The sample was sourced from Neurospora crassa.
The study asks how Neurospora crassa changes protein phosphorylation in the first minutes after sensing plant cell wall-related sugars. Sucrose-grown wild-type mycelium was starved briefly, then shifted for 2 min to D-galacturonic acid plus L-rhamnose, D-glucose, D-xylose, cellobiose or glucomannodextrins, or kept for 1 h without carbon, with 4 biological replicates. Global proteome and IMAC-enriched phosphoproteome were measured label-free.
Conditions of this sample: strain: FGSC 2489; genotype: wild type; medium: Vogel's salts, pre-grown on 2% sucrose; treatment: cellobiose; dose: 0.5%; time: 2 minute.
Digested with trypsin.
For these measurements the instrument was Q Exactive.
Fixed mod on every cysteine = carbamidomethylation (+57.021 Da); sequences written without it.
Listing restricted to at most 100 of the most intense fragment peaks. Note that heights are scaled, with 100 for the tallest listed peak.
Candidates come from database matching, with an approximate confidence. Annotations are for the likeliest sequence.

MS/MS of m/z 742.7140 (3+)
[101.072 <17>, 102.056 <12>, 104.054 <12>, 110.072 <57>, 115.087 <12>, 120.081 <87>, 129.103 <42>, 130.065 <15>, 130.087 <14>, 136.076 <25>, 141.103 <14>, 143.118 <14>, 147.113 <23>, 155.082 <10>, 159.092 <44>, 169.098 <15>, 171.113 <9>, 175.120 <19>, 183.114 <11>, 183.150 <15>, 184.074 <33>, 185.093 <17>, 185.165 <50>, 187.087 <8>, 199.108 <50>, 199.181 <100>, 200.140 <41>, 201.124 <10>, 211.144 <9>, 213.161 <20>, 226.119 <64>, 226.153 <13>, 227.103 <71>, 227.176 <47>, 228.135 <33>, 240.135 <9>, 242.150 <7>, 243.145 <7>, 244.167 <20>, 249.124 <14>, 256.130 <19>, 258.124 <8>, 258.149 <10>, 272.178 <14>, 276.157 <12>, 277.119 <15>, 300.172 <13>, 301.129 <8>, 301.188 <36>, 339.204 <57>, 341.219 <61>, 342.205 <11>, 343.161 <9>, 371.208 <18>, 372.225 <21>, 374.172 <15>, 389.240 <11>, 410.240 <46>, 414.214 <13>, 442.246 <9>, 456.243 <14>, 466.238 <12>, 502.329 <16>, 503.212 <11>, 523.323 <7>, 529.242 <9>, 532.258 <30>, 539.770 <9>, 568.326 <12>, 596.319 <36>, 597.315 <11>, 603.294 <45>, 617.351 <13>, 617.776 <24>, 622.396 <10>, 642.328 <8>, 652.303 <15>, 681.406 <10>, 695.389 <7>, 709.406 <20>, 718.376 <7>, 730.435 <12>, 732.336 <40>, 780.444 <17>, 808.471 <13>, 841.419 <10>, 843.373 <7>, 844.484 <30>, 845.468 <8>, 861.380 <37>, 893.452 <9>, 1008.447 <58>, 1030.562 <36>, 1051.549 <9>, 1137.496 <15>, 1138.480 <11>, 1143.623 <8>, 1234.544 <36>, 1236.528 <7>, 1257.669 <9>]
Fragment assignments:
m/z 120.08: immonium F
m/z 226.12: internal AGP
m/z 1008.45: y9
m/z 339.20: internal LPQ
m/z 185.17: a2
m/z 410.24: internal PQLA
m/z 603.29: y6
m/z 159.09: immonium W
m/z 129.10: y1-H2O
m/z 732.34: y7
m/z 861.38: y8
m/z 596.32: internal PQLAW
m/z 1234.54: y11
m/z 301.19: y3
m/z 532.26: y5
m/z 617.78: y11++
m/z 147.11: y1
m/z 372.23: y4
m/z 709.41: internal PQLAWL
m/z 213.16: b2
m/z 244.17: y2
m/z 371.21: internal LAW
m/z 101.07: immonium Q
m/z 1137.50: y10
m/z 374.17: internal PEF
m/z 130.09: y1-NH3
m/z 808.47: b7
m/z 102.06: immonium E
m/z 503.21: internal PEFE
m/z 622.40: b6
m/z 442.25: internal AWLA
m/z 843.37: y8-H2O
ID: VLPQLAWLAPEFEEACAGPK (confidence 98%)
Formula: C103H156N24O29S; Share of listed intensity explained: 44%; Backbone bonds with an ion: 14 of 19; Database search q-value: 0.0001; Species: Neurospora crassa; Stretches of unproven order: V1-L2, P3-A6, L8-A9